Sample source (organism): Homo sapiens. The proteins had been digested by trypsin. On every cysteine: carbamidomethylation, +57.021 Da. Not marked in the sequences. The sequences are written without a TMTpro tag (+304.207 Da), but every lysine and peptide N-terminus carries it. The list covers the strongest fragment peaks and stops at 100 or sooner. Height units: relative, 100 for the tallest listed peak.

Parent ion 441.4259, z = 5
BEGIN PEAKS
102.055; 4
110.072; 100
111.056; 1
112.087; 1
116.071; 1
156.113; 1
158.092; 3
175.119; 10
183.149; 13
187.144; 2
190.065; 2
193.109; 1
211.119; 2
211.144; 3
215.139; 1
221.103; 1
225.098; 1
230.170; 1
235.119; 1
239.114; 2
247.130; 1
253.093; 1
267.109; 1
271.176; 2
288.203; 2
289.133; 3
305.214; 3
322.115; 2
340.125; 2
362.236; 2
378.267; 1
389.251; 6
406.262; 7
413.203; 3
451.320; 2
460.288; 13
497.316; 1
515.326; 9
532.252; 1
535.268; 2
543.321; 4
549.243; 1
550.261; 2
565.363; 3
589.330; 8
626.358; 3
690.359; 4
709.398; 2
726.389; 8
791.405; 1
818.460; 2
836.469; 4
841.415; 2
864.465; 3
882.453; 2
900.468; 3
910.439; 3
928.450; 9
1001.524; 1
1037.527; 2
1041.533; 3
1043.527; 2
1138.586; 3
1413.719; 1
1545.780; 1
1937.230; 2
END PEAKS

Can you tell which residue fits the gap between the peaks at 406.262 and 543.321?
Observed difference: 137.059. Matching residue: histidine (H). Residue mass: 137.059.

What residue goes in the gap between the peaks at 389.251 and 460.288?
Difference 71.037, in line with alanine (A) (residue mass 71.037).

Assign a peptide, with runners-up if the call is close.
THM[Oxidation]THHPISDHEATLR
Certainty: firm
Close rivals: none found

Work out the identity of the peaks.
{"immonium H": 110.07, "int PI-CO": 183.15, "y4": 460.29, "y1": 175.12, "a2": 515.33, "y5": 589.33, "y6": 726.39, "b1": 406.26, "y3": 389.25, "immonium E": 102.06, "b3": 690.36, "b2": 543.32, "b3-CH4SO": 626.36, "int PISD": 413.20, "whole tag": 305.21, "int PI": 211.14, "y10": 1138.59, "b5-CH4SO": 864.47, "y1-NH3": 158.09, "y9": 1041.53, "y2": 288.20, "int TL-CO": 187.14, "y2-NH3": 271.18, "y7": 841.42, "int TH-CO": 211.12, "int TH": 239.11, "int SDH": 340.13, "int PISDH": 550.26, "int SDH-H2O": 322.12, "b10-CH4SO": 1413.72, "b6-CH4SO": 1001.52, "int HP": 235.12, "int TH-H2O": 221.10, "a1": 378.27, "int HE": 267.11, "int DH-CO": 225.10, "int DH": 253.09, "immonium R-NH3": 112.09, "b4": 791.41, "int TL": 215.14}

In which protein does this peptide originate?
HLA class I histocompatibility antigen, A alpha chain (HLA-A, P04439), residues 211 to 226 (other genes whose proteins hold it: 1).